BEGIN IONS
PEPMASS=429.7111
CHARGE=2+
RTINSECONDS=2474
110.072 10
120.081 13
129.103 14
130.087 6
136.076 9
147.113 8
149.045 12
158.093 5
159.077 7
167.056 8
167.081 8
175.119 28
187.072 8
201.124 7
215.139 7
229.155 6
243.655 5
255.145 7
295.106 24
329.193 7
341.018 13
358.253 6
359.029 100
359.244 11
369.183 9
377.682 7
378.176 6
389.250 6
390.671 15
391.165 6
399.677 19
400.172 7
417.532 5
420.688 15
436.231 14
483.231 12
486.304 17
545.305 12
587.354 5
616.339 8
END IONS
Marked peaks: 175.119 [y1 +R], 359.244 [y3 +IA], 545.305 [y5 +GE], 616.339 [y6 +A], 158.093 [y1-NH3]
Potential peptides:
1. [Gln->pyro-Glu]-QMAGEIAR (probable)
Modified residues: cyclisation to pyroglutamate on the N-terminus
Chemical formula: C35H59N11O12S
Calculated monoisotopic mass: 857.4065 Da
Precursor error: +1.3 ppm
Share of listed intensity explained: 13%
Bonds covered: 4 of 7
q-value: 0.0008
Neutral mass: 857.408 Da

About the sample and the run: The sample comes from Moorella thermoacetica ATCC 39073. Cleavage enzyme: trypsin. Data were collected with HCD fragmentation on Orbitrap Fusion Lumos.